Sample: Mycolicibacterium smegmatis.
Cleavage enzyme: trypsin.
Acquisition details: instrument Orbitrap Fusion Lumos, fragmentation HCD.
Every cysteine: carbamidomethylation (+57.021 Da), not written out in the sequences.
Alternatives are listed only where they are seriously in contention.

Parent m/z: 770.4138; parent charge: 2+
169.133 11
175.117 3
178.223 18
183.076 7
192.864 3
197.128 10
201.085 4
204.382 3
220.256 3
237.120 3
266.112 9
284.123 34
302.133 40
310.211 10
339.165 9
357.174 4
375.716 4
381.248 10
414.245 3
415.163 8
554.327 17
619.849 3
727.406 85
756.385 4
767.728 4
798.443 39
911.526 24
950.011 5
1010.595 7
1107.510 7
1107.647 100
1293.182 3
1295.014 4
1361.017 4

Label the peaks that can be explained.
m/z 175.117: y1
m/z 727.406: y7
m/z 798.443: y8
m/z 911.526: y9
m/z 1010.595: y10
m/z 1107.647: y11
m/z 554.327: y11++
m/z 619.849: y12++
m/z 201.085: b2
m/z 302.133: b3
m/z 183.076: b2-H2O
m/z 284.123: b3-H2O
m/z 415.163: b4-H2O
m/z 169.133: int(PV-CO)
m/z 197.128: int(PV)
m/z 310.211: int(PVL)
m/z 381.248: int(PVLA)

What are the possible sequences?
1. EATMPVLAPGSTPLR | near certain, 99%

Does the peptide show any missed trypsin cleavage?
No site was missed.

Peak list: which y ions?
y1, y7, y8, y9, y10, y11 and y12.